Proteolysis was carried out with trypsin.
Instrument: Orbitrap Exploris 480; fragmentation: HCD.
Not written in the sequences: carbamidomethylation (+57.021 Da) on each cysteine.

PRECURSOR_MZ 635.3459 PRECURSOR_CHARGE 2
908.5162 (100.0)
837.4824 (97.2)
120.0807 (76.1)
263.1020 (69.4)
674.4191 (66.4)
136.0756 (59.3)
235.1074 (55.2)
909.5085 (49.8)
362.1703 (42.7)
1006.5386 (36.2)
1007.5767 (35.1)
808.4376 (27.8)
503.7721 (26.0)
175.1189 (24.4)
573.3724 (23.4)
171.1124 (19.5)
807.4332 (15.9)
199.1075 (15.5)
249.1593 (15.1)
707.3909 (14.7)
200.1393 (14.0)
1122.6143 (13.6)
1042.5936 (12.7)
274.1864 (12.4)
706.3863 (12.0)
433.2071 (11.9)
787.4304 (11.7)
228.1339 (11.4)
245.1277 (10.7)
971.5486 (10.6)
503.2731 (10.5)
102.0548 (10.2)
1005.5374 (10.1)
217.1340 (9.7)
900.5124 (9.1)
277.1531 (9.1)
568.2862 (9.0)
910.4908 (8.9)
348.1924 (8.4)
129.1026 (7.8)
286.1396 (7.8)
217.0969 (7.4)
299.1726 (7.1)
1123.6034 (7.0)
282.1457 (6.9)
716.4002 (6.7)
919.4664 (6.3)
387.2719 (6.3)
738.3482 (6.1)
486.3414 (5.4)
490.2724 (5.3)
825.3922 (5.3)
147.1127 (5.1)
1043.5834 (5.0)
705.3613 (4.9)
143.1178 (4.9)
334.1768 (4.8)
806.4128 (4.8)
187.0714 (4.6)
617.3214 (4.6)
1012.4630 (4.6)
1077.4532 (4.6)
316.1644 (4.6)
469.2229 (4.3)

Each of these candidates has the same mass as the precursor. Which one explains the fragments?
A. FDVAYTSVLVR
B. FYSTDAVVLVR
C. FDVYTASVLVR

(A)
Matched fragment ions of the b and y series: 12 for A, 5 for B and 10 for C.

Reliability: 0.99
Annotated peaks:
| m/z | ion |
|---|---|
| 175.12 | y1 |
| 274.19 | y2 |
| 387.27 | y3 |
| 486.34 | y4 |
| 573.37 | y5 |
| 674.42 | y6 |
| 837.48 | y7 |
| 908.52 | y8 |
| 1122.61 | y10 |
| 263.10 | b2 |
| 362.17 | b3 |
| 433.21 | b4 |
| 235.11 | a2 |
| 334.18 | a3 |
| 143.12 | internal-VA-CO |
| 171.11 | internal-VA |
| 286.14 | internal-DVA |
| 120.08 | immonium F |
| 136.08 | immonium Y |